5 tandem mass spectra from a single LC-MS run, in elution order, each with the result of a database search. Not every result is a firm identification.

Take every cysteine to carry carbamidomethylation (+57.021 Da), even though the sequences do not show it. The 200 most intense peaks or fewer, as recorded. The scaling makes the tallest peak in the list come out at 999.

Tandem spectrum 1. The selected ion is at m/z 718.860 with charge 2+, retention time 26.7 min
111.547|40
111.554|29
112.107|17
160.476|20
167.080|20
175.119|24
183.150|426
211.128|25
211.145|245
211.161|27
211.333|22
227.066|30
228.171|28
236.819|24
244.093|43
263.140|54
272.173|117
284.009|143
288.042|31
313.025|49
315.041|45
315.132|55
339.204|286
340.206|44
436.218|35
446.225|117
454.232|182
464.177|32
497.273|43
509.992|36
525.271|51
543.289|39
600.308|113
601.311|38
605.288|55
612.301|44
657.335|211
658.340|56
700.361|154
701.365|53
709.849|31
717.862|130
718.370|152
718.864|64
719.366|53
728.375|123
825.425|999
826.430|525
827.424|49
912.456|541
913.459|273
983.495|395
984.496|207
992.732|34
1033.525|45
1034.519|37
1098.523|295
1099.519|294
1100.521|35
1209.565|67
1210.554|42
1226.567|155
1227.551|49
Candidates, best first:
* PLQDASPAGGPSSPR, confident
Precursor neutral mass: 1435.705 Da
Order taken from the database: P1-L2, P11-S13
Peak annotations: 175.119 y1 +R, 272.173 y2 +P, 543.289 y5 +PSS, 600.308 y6 +G, 657.335 y7 +G, 728.375 y8 +A, 825.425 y9 +P, 912.456 y10 +S, 983.495 y11 +A, 1098.523 y12 +D, 211.145 b2 +PL, 339.204 b3 +Q, 454.232 b4 +D, 525.271 b5 +A, 612.301 b6 +S, 1209.565 y13-NH3, 436.218 b4-H2O, 183.150 a2, 497.273 a5, 718.864 p(2+), 244.093 internal-QD, 315.132 internal-QDA, 340.206 b3+i, 601.311 y6+i, 658.340 y7+i, 719.366 p(2+)+i, 826.430 y9+i, 913.459 y10+i, 984.496 y11+i, 1099.519 y12+i, 1100.521 y12+2i

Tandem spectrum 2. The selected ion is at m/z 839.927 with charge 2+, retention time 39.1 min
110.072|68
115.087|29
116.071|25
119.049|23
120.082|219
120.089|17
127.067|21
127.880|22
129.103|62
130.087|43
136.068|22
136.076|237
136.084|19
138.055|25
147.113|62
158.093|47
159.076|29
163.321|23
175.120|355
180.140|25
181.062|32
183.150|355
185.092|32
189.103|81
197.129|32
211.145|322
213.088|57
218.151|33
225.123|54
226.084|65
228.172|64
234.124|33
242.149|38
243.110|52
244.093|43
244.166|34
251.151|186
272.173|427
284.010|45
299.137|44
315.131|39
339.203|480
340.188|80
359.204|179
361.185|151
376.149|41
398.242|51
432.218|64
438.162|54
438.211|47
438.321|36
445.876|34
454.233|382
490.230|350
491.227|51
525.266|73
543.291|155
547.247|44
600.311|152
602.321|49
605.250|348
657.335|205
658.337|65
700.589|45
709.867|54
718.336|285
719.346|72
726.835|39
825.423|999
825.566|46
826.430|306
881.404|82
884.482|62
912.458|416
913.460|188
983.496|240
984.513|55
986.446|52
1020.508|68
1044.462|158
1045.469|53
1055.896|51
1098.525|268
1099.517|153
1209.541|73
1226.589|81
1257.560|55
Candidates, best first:
* (ac)-SLPLQDASPAGGPSSPR, confident
Precursor neutral mass: 1677.839 Da
Order taken from the database: S1-P3, P9-A10, P13-S14
Peak annotations: 175.120 y1 +R, 272.173 y2 +P, 359.204 y3 +S, 543.291 y5 +PS, 600.311 y6 +G, 657.335 y7 +G, 825.423 y9 +PA, 912.458 y10 +S, 983.496 y11 +A, 1098.525 y12 +D, 1226.589 y13 +Q, 340.188 b3 +(ac)-SLP, 158.093 y1-NH3, 225.123 b2-H2O, 299.137 internal-GGPS, 315.131 internal-QDA, 339.203 internal-PLQ, 454.233 internal-PLQD, 525.266 internal-PLQDA, 658.337 y7+i, 826.430 y9+i, 913.460 y10+i

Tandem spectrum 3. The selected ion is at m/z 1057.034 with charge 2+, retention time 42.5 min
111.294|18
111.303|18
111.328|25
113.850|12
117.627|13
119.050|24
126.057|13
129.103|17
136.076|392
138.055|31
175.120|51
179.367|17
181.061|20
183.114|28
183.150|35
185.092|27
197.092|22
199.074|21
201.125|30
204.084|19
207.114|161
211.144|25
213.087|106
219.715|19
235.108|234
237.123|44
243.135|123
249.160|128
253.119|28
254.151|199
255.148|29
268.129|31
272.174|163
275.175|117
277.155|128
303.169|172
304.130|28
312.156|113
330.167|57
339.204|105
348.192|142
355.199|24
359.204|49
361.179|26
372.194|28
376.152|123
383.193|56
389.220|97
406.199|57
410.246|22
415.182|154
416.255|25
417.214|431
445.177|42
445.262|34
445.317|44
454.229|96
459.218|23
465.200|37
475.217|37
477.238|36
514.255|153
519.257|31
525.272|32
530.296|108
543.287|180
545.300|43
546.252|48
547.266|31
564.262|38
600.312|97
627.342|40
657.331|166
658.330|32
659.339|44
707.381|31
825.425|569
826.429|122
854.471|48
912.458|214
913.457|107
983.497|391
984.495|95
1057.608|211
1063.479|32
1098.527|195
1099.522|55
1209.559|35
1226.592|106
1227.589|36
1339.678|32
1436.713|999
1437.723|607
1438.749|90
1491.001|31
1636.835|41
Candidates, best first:
* AYLESLPLQDASPAGGPSSPR, confident
Precursor neutral mass: 2112.053 Da
Order taken from the database: A1-Y2, P13-A14, P17-S18
Peak annotations: 175.120 y1 +R, 272.174 y2 +P, 359.204 y3 +S, 543.287 y5 +PS, 600.312 y6 +G, 657.331 y7 +G, 825.425 y9 +PA, 912.458 y10 +S, 983.497 y11 +A, 1098.527 y12 +D, 1226.592 y13 +Q, 1339.678 y14 +L, 1436.713 y15 +P, 1636.835 y17 +SL, 235.108 b2 +AY, 348.192 b3 +L, 477.238 b4 +E, 564.262 b5 +S, 255.148 y2-NH3, 525.272 y5-H2O, 1209.559 y13-NH3, 459.218 b4-H2O, 546.252 b5-H2O, 659.339 b6-H2O, 1438.749 b14-H2O, 207.114 a2, 183.114 internal-SL-H2O, 183.150 internal-LP-CO, 185.092 internal-SP, 201.125 internal-SL, 211.144 internal-LP, 243.135 internal-LE, 249.160 internal-YL-CO, 277.155 internal-YL, 312.156 internal-LES-H2O, 330.167 internal-LES, 339.204 internal-PLQ, 406.199 internal-YLE, 454.229 internal-PLQD, 136.076 immonium Y, 658.330 y7+i, 826.429 y9+i, 913.457 y10+i, 984.495 y11+i, 1099.522 y12+i, 1227.589 y13+i, 1437.723 y15+i

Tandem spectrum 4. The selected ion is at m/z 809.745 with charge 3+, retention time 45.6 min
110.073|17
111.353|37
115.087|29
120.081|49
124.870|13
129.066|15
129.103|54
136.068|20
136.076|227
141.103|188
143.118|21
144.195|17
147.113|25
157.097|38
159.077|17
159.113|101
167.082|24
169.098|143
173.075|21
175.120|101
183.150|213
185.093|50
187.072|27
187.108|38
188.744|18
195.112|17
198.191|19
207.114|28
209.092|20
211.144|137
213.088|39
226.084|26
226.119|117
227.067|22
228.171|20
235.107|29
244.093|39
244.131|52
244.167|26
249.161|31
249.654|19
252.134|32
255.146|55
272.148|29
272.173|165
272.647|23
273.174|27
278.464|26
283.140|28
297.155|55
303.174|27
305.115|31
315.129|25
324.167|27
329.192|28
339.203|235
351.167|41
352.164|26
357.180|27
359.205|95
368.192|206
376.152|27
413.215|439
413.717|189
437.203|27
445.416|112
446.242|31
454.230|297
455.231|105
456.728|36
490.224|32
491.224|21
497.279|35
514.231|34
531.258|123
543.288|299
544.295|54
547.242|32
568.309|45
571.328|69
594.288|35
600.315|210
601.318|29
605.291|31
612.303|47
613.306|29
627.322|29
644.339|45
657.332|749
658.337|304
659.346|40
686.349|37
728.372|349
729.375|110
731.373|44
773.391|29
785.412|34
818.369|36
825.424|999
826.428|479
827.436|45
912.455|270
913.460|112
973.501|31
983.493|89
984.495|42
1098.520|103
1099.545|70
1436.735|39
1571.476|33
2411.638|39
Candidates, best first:
* SVGAAYLESLPLQDASPAGGPSSPR, confident
Precursor neutral mass: 2426.213 Da
Order taken from the database: S1-V2, A4-Q13
Peak annotations: 175.120 y1 +R, 272.173 y2 +P, 359.205 y3 +S, 446.242 y4 +S, 543.288 y5 +P, 272.148 y5(2+), 600.315 y6 +G, 657.332 y7 +G, 728.372 y8 +A, 825.424 y9 +P, 413.215 y9(2+), 912.455 y10 +S, 456.728 y10(2+), 983.493 y11 +A, 1098.520 y12 +D, 187.108 b2 +SV, 244.131 b3 +G, 255.146 y2-NH3, 169.098 b2-H2O, 226.119 b3-H2O, 297.155 b4-H2O, 368.192 b5-H2O, 531.258 b6-H2O, 644.339 b7-H2O, 773.391 b8-H2O, 973.501 b10-H2O, 159.113 a2, 129.066 internal-GA, 129.103 internal-VG-CO, 157.097 internal-VG, 159.077 internal-AS, 167.082 internal-SP-H2O, 183.150 internal-LP-CO, 185.093 internal-SP, 187.072 internal-DA, 207.114 internal-AY-CO, 211.144 internal-LP, 235.107 internal-AY, 244.093 internal-QD, 283.140 internal-PAGG, 315.129 internal-QDA, 339.203 internal-PLQ, 357.180 internal-LQD, 454.230 internal-PLQD, 612.303 internal-PLQDAS, 136.076 immonium Y, 273.174 y2+i, 413.717 y9(2+)+i, 455.231 internal-PLQD+i, 544.295 y5+i, 601.318 y6+i, 613.306 internal-PLQDAS+i, 658.337 y7+i, 659.346 y7+2i, 729.375 y8+i, 826.428 y9+i, 827.436 y9+2i, 913.460 y10+i, 984.495 y11+i

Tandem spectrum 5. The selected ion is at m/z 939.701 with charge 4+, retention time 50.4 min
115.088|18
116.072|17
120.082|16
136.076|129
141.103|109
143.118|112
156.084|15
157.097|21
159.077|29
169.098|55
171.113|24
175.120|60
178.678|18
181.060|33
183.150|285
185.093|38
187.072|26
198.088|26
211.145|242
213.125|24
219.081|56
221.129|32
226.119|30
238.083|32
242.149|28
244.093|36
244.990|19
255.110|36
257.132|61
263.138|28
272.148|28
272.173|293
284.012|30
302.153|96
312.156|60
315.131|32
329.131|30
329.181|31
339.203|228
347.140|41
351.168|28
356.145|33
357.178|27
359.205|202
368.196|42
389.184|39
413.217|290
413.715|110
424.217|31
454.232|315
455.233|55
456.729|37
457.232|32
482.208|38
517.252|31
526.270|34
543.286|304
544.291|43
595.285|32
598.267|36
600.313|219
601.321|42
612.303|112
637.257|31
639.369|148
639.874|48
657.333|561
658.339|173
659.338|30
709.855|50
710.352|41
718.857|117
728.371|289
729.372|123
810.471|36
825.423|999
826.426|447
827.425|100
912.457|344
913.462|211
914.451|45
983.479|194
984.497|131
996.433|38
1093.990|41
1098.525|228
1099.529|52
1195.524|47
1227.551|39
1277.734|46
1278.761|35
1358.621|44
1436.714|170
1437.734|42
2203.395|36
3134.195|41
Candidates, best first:
* LMSQ(deam)PLMETCHSVGAAYLESLPLQDASPAGGPSSPR, likely
* LMSQPLMETCHSVGAAYLESLPLQDASPAGGPSSPR picked at isotope +1, unlikely
Precursor neutral mass: 3754.775 Da
Peak annotations (first sequence): 175.120 y1 +R, 272.173 y2 +P, 359.205 y3 +S, 543.286 y5 +PS, 272.148 y5(2+), 600.313 y6 +G, 657.333 y7 +G, 728.371 y8 +A, 825.423 y9 +P, 413.217 y9(2+), 912.457 y10 +S, 456.729 y10(2+), 983.479 y11 +A, 1098.525 y12 +D, 1436.714 y15 +PLQ, 718.857 y15(2+), 526.270 y5-NH3, 709.855 y15-H2O(2+), 141.103 internal-PA-CO, 157.097 internal-VG, 159.077 internal-AS, 169.098 internal-PA, 183.150 internal-PL-CO, 185.093 internal-SP, 187.072 internal-DA, 211.145 internal-PL, 219.081 internal-MS, 226.119 internal-PAG, 242.149 internal-LQ, 244.093 internal-QD, 315.131 internal-QDA, 339.203 internal-PLQ, 357.178 internal-LQD, 454.232 internal-PLQD, 612.303 internal-PLQDAS, 136.076 immonium Y, 413.715 y9(2+)+i, 455.233 internal-PLQD+i, 457.232 y10(2+)+i, 544.291 y5+i, 601.321 y6+i, 658.339 y7+i, 659.338 y7+2i, 710.352 y15-H2O(2+)+i, 729.372 y8+i, 826.426 y9+i, 827.425 y9+2i, 913.462 y10+i, 1099.529 y12+i

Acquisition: This one is from Homo sapiens. Fragmentation technique: HCD.